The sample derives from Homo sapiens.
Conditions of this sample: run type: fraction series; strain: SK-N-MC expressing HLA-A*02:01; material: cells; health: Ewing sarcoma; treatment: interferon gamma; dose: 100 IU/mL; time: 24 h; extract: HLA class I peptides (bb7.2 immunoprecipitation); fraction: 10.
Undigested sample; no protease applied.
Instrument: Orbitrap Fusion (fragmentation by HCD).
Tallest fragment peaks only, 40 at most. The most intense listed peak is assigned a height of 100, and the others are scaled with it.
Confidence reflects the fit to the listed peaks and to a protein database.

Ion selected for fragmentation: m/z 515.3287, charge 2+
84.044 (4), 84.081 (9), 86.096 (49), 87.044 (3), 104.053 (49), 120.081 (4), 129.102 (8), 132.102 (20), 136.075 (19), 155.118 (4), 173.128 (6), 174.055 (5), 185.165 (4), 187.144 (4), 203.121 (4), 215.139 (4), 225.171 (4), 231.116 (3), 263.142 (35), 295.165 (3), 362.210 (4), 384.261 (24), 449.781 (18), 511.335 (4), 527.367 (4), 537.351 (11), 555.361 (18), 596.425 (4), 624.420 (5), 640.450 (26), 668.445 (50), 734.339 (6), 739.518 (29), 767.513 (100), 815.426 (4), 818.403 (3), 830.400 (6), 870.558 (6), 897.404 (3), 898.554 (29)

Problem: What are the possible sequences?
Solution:
- RLLATIVML: 95%

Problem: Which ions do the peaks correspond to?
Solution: immonium L/I 86.10; immonium M 104.05; y1 132.10; int(TI-CO) 187.14; int(VM-CO) 203.12; int(TI) 215.14; int(VM) 231.12; y2 263.14; y3 362.21; b7^2+ 384.26; b8^2+ 449.78; a5 527.37; b5-H2O 537.35; b5 555.36; a6 640.45; b6 668.45; a7 739.52; b7 767.51; a8 870.56; b8 898.55

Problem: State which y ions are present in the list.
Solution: y1, y2 and y3.

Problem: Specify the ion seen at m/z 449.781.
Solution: The peak at m/z 449.781 is assigned to b8^2+, which represents the first 8 residues (RLLATIVM), charge 2+.

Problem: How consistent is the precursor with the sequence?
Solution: A theoretical m/z of 515.3281 puts the error at +1.2 ppm.

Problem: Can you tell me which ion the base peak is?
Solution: The m/z 767.513 peak is b7, meaning the first 7 residues (RLLATIV), charge 1+.